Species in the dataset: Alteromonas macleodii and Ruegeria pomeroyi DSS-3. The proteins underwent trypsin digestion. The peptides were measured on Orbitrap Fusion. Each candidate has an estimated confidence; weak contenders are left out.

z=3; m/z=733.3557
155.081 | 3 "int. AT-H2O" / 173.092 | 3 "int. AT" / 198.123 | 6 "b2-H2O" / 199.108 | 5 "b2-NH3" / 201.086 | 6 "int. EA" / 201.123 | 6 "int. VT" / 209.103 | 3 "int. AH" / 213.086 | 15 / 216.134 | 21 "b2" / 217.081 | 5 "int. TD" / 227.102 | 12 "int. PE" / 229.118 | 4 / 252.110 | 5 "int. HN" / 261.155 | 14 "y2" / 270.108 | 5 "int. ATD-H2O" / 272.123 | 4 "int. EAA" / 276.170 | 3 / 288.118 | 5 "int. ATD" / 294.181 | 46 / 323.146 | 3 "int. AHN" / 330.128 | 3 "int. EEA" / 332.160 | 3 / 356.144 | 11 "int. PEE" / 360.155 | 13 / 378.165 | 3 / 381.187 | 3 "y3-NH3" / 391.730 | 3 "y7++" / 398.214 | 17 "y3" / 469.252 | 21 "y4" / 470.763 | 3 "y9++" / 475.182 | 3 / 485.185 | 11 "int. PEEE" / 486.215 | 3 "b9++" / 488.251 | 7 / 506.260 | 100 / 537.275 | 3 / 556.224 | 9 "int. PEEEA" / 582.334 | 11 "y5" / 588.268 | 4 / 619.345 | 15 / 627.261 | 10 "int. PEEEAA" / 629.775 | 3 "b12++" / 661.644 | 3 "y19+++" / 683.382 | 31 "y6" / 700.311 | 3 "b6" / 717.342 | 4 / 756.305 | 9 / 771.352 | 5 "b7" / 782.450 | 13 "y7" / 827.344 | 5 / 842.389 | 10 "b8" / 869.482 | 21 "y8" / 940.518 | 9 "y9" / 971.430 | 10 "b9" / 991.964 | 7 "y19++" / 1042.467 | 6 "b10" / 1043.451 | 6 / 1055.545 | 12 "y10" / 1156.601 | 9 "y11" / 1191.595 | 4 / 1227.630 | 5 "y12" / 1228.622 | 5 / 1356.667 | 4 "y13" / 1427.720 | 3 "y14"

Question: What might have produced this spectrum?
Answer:
1) SKPEEEAAEATDASVTIAHNK, 0.99